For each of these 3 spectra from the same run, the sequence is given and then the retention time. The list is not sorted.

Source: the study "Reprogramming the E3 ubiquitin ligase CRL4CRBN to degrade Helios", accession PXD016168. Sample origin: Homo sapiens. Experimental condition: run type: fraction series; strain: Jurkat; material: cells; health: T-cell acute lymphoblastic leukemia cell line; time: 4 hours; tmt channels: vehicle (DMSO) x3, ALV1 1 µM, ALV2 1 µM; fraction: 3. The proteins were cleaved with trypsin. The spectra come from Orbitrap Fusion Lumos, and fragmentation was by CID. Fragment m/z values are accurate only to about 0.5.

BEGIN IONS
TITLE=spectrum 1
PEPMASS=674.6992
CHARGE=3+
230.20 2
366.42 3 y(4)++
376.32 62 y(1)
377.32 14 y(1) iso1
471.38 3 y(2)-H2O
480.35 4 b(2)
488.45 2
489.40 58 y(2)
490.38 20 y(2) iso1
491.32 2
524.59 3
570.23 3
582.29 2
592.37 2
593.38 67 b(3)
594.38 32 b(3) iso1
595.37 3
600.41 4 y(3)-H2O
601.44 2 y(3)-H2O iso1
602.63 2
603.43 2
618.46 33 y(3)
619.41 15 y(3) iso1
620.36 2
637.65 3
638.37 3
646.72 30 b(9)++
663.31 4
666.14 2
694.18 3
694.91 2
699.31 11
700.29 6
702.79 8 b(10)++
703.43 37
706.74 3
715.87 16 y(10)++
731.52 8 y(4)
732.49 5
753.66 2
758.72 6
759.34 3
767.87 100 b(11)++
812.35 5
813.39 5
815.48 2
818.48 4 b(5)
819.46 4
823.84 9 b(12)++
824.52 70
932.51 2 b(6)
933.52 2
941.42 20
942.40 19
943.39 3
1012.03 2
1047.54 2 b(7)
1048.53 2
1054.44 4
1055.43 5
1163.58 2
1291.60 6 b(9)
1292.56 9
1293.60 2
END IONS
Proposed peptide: [TMT6plex]-SYLPQNDDELELK[TMT6plex]
ID confidence: 99%
Other contenders: -
Eluted at 112.5 min

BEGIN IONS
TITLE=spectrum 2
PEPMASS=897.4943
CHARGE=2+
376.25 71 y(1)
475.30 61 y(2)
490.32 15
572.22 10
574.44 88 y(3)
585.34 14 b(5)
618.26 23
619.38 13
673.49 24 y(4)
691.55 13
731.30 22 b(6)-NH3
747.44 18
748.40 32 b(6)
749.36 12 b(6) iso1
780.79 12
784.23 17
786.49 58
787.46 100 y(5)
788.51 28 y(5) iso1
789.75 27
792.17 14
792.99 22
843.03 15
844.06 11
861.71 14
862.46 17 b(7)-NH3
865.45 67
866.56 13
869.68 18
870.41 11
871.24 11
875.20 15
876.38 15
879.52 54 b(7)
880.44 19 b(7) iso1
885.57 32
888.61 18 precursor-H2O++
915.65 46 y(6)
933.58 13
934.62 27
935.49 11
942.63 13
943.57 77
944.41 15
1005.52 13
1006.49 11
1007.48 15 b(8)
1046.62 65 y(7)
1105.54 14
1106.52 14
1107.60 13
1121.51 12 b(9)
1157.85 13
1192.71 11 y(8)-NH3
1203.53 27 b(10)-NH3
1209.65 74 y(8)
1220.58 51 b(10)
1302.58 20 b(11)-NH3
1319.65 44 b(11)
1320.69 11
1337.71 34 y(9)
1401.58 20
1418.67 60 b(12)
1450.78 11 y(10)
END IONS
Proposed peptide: TNQLQYMQNVVVK[TMT6plex]
ID confidence: 99%
Other contenders: -
Eluted at 96.8 min

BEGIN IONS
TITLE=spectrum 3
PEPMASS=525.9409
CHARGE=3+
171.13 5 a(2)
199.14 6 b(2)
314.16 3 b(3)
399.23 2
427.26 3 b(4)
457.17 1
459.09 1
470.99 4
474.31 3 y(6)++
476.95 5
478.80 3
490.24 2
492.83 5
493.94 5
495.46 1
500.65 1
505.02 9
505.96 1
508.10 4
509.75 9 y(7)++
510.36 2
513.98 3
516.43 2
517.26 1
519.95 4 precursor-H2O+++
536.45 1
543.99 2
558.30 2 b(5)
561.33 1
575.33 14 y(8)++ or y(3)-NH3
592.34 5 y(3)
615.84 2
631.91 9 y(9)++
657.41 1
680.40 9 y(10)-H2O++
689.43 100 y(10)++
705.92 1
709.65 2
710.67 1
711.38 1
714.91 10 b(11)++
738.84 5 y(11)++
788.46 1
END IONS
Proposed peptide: VVDLMAHM[Oxidation]ASK[TMT6plex]E
ID confidence: 98%
Other contenders: -
Eluted at 25.5 min